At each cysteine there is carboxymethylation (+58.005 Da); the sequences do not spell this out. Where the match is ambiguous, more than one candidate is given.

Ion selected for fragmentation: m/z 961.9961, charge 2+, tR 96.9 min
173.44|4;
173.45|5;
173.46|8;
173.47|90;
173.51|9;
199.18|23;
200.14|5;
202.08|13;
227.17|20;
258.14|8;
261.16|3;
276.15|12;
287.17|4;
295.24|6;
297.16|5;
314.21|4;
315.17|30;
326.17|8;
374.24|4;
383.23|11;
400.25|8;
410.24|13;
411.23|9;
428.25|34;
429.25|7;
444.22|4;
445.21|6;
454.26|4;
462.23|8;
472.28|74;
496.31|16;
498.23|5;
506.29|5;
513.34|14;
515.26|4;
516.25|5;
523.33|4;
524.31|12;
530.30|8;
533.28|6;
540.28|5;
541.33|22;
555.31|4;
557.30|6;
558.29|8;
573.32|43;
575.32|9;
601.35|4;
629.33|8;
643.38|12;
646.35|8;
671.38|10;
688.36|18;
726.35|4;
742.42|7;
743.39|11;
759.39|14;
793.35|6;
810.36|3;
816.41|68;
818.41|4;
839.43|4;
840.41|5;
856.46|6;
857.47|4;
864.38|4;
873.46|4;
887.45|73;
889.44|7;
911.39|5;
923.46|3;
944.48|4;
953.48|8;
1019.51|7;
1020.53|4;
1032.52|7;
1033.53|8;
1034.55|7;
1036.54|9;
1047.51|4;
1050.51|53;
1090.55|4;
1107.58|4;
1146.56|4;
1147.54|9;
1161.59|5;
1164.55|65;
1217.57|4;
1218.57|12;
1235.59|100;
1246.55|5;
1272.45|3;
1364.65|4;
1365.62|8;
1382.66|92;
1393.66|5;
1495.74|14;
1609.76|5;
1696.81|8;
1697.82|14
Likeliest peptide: LLSNLFANYAGADTPVEK
Conf.: very strong, 99%
Runners-up: -
Theoretical neutral mass: 1921.9785 Da | Precursor error: -0.5 ppm | Share of listed intensity explained: 70% | Observed mass: 1921.978 Da | Residues the ladder does not order: A12-D13, P15-V16, E17-K18
Peak assignments:
m/z 1235.59: y12
m/z 1382.66: y13
m/z 472.28: y4
m/z 887.45: y9
m/z 816.41: y8
m/z 1164.55: y11
m/z 1050.51: y10
m/z 573.32: y5
m/z 428.25: b4
m/z 315.17: internal LSN
m/z 199.18: a2
m/z 541.33: b5
m/z 227.17: b2
m/z 759.39: y7
m/z 1495.74: y14
m/z 1697.82: y16 iso1
m/z 513.34: a5
m/z 410.24: b4-H2O
m/z 202.08: internal SN
m/z 1218.57: y12-NH3
m/z 524.31: b5-NH3
m/z 276.15: y2
m/z 671.38: b6-NH3
m/z 411.23: b4-NH3
m/z 1036.54: b9
m/z 462.23: internal SNLF
m/z 1696.81: y16
m/z 326.17: internal PVE
m/z 1365.62: y13-NH3
m/z 953.48: p-NH3++
m/z 400.25: a4
m/z 258.14: y2-H2O
m/z 1019.51: b9-NH3
m/z 742.42: b7-NH3
m/z 856.46: b8-NH3
m/z 297.16: internal LSN-H2O
m/z 523.33: b5-H2O
m/z 1090.55: b10-NH3
m/z 1364.65: y13-H2O
m/z 1217.57: y12-H2O
m/z 454.26: y4-H2O
m/z 314.21: b3
m/z 555.31: y5-H2O
m/z 1107.58: b10
m/z 444.22: y9++
m/z 261.16: internal LF

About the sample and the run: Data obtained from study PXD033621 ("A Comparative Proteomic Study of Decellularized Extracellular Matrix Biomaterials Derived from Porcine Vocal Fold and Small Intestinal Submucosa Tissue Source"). This sample is of Sus scrofa origin. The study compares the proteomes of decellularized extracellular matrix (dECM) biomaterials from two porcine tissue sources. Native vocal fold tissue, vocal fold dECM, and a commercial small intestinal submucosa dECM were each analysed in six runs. Conditions of this sample: material: vocal fold; treatment: native (not decellularized). Proteins were subjected to digestion with trypsin. The mass spectrometer was Orbitrap Fusion.